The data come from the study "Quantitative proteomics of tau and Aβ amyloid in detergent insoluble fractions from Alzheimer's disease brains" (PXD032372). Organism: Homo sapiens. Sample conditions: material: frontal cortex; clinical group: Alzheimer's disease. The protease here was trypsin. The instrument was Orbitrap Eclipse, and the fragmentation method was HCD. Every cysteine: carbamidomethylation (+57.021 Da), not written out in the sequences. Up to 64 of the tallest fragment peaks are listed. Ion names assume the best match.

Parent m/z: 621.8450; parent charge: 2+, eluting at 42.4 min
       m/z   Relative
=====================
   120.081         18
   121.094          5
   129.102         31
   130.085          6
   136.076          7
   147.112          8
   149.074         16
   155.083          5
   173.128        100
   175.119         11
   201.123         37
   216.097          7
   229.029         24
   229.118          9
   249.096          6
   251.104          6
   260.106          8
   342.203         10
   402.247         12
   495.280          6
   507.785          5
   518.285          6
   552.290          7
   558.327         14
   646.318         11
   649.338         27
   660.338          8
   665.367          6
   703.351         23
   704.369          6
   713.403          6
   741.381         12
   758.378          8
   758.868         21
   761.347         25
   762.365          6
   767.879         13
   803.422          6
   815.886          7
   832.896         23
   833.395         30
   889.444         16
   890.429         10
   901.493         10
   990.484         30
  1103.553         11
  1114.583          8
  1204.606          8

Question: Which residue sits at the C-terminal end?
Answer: Lysine, written K.

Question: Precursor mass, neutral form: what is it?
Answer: 1241.675 Da, from (m/z − 1.00728) × 2.

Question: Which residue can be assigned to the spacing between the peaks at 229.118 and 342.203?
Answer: The observed gap, 113.085, agrees with the residue mass of leucine or isoleucine (L/I), 113.084.

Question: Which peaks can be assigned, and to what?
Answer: a2 = 201.123; y1-H2O = 129.102; imm F = 120.081; y7 = 901.493; b3 = 342.203; b2 = 229.118; y1 = 147.112; y5 = 665.367; y4 = 518.285; y1-NH3 = 130.085; y8^2+ = 507.785

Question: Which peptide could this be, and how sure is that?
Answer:
1. DLIVHFQDKK [0.98]

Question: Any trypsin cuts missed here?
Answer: Missed sites: 1, after K9.

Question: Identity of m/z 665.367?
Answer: The signal at m/z 665.367 is annotated y5: the last 5 residues (FQDKK), charge 1+.

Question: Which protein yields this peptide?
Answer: Vacuolar protein sorting-associated protein 8 homolog (VPS8, Q8N3P4), residues 638 to 647.

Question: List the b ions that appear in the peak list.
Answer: b2 and b3.